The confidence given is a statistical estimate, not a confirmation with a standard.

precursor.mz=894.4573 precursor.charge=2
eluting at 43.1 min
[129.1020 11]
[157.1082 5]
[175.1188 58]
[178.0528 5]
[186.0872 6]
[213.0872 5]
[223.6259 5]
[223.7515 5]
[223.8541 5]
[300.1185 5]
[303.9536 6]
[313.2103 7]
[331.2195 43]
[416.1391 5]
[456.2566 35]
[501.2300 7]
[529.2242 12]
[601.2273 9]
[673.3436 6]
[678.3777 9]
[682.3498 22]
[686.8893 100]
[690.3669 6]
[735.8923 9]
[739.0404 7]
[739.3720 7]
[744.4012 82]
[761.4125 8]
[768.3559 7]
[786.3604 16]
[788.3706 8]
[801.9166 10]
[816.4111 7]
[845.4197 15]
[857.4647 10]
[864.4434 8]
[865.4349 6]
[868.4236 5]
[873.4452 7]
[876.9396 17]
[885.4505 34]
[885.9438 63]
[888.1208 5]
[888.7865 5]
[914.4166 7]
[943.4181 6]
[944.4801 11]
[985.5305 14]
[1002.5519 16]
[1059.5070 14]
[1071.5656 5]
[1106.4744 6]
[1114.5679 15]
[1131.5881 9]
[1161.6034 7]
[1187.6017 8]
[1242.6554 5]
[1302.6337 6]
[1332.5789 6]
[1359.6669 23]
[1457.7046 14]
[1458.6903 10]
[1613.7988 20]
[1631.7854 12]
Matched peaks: y1+ at 175.1188, y2+ at 331.2195, y5+ at 690.3669, y6+ at 761.4125, y8+ at 1002.5519, y9+ at 1131.5881, y11++ at 686.8893, y12++ at 744.4012, y13++ at 801.9166, b2+ at 186.0872, b4+ at 416.1391, b5+ at 529.2242, b7+ at 786.3604, b8+ at 914.4166, b13+ at 1457.7046, b14+ at 1613.7988, y1-H2O+ at 157.1082, y2-H2O+ at 313.2103, y5-NH3+ at 673.3436, y7-NH3+ at 857.4647, y8-NH3+ at 985.5305, y9-NH3+ at 1114.5679, y10-NH3+ at 1242.6554, y11-NH3++ at 678.3777, y12-NH3++ at 735.8923, b7-H2O+ at 768.3559, a5+ at 501.2300, p-H2O++ at 885.4505, p-NH3++ at 885.9438
Candidate peptides:
- GQDDLKEQLAMVERR, probability 99%
Modified residues: none | Calculated monoisotopic mass: 1786.8996 Da | Precursor error: +0.3 ppm | Share of listed intensity explained: 65% | Backbone bonds with an ion: 11 of 14 | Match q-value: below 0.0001 | Species: Mus musculus | Neutral mass: 1786.900 Da | Stretches of unproven order: G1-Q2, M11-E13

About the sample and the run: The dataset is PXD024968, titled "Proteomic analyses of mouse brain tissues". The biological material was derived from Mus musculus. Digestion of the proteins employed trypsin. Fragmentation was carried out by HCD, with Q Exactive HF as the instrument.